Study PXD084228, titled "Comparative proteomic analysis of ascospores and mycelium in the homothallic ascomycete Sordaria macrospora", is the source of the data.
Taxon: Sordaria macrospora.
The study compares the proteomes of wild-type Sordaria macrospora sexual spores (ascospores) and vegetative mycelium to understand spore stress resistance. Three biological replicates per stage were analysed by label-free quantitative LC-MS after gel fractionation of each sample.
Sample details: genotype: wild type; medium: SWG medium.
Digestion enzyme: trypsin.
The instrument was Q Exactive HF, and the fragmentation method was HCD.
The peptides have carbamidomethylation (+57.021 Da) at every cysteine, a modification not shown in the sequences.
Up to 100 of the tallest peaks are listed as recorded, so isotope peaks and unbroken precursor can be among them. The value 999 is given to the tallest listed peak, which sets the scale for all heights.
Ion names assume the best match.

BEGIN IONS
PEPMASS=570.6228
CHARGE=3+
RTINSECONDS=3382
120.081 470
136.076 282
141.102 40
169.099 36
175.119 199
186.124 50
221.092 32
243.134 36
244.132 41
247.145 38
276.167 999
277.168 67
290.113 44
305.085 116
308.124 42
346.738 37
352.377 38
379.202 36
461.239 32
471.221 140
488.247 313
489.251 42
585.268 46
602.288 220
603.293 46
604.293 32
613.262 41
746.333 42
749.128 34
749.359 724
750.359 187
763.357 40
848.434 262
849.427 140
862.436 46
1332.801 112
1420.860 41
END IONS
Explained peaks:
- y1, 175.119
- y2, 276.167
- y4, 488.247
- y5, 602.288
- y6, 749.359
- y7, 848.434
- b2, 221.092
- b3, 308.124
- b7, 763.357
- b8, 862.436
- y4-NH3, 471.221
- y5-NH3, 585.268
- b3-H2O, 290.113
- b7-NH3, 746.333
- int. LE, 243.134
- int. GSV, 244.132
- int. VF, 247.145
- imm F, 120.081
- imm Y, 136.076
- y2 M+1, 277.168
- y4 M+1, 489.251
- y5 M+1, 603.293
- y5 M+2, 604.293
- y6 M+1, 750.359
Potential peptides: {"YGSVLENVVFNPDTR": "high"}
Mods: none
Formula: C76H116N20O25
Protein match: Phosphoenolpyruvate carboxykinase (ATP) (SMACR_00695, A0A8S8ZZC0)
Organism: Sordaria macrospora
Order taken from the database: Y1-G2, V4-N7, P12-D13